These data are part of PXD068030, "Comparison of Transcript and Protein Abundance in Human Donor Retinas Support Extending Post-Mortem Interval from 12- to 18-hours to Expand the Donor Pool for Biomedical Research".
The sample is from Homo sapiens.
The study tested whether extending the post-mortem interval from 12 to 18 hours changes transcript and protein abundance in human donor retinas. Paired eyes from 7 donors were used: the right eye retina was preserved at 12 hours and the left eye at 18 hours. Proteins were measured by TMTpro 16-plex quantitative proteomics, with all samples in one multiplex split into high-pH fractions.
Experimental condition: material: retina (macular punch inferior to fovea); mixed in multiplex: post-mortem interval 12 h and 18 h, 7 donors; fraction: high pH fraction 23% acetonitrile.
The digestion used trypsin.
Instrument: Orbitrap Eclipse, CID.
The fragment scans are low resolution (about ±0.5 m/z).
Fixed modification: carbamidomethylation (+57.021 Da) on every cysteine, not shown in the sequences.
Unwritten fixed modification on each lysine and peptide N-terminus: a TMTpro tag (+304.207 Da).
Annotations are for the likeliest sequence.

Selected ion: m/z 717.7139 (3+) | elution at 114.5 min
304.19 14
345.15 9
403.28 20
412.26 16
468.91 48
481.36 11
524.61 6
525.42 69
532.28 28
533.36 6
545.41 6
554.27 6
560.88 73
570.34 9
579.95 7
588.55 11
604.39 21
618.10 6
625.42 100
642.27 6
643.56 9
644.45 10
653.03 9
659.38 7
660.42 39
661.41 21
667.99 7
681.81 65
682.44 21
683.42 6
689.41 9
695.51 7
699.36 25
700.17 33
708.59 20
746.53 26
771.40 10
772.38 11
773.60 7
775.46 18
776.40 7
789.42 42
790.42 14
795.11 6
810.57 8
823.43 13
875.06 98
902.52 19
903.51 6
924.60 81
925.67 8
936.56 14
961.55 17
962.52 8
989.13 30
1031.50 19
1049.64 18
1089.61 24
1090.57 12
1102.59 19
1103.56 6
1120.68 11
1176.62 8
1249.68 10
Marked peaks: b8++ (625.42), b12++ (875.06), b13++ (924.60), b7++ (560.88), b6++ (525.42), b9++ (681.81), b5++ (468.91), y6 (789.42), y5 (660.42), b14++ (989.13), y4 (532.28), b10++ (746.53), y5 iso1 (661.41), y3 (403.28), y8 (1031.50), y9 (1102.59), y7 (902.52), b6 (1049.64), b4++ (412.26), y2 (304.19), y6 iso1 (790.42), b5 (936.56), b4 (823.43), y6-NH3 (772.38), b7 (1120.68), y6-H2O (771.40), b8 (1249.68), b11++ (810.57), b3 (695.51), y5-H2O (642.27), y4 iso1 (533.36), y7 iso1 (903.51), y9 iso1 (1103.56)
What it could be: {"DFQQLLAELEQEVER": "99%"}
Protein match: 2-oxoglutarate and iron-dependent oxygenase domain-containing protein 2 (OGFOD2, Q6N063)
Location: 56-70
Species: Homo sapiens
Neutral mass: 2150.120 Da